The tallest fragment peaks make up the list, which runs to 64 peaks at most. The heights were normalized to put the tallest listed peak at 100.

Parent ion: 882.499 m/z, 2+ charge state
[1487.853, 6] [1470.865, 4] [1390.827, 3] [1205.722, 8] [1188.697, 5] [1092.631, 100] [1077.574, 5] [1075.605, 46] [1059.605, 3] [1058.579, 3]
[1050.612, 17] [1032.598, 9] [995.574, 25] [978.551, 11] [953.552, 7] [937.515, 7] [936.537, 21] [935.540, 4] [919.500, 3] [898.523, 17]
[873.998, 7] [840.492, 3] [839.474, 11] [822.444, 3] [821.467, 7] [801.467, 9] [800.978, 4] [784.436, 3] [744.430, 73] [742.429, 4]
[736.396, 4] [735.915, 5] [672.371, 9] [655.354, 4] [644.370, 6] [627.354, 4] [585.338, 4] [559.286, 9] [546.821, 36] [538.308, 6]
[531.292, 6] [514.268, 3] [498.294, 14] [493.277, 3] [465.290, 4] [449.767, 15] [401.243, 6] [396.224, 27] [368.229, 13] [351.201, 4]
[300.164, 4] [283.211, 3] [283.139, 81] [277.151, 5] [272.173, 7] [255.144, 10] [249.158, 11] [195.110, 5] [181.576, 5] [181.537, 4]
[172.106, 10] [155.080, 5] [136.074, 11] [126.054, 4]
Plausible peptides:
- YLPGQLPPPPLYRPR (very high, 99%)
PTMs: none | Elemental formula: C85H130N22O19 | Backbone bonds with an ion: 8 of 14 | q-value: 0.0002 | From protein: Opiorphin prepropeptide (OPRPN, Q99935) | Position in protein: 29-43 | Protein's organism: Homo sapiens | Neutral mass: 1762.983 Da | Order taken from the database: P3-Q5, P10-R13, P14-R15
Identified fragments:
mz,ion
136.074,immonium Y
155.080,int(PG)
249.158,a(2)
255.144,y(2)-NH3
272.173,y(2)
277.151,b(2)
283.139,int(PGQ)
396.224,int(LPGQ)
449.767,y(7) 2+
493.277,int(PGQLP)
498.294,y(8) 2+
531.292,a(5)
538.308,y(9)-NH3 2+
546.821,y(9) 2+
559.286,b(5)
655.354,b(6)-NH3
672.371,b(6)
735.915,y(13)-NH3 2+
744.430,y(13) 2+
784.436,y(6)-NH3
800.978,y(14) 2+
801.467,y(6)
873.998,prec-NH3 2+
898.523,y(7)
978.551,y(8)-NH3
995.574,y(8)
1075.605,y(9)-NH3
1092.631,y(9)
1188.697,y(10)-NH3
1205.722,y(10)
1487.853,y(13)

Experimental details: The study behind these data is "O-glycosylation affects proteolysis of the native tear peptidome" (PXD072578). Derived from Homo sapiens. Keep in mind that nobody digested this sample with a protease before measuring it. Spectra were acquired by HCD fragmentation; the instrument was Orbitrap Eclipse.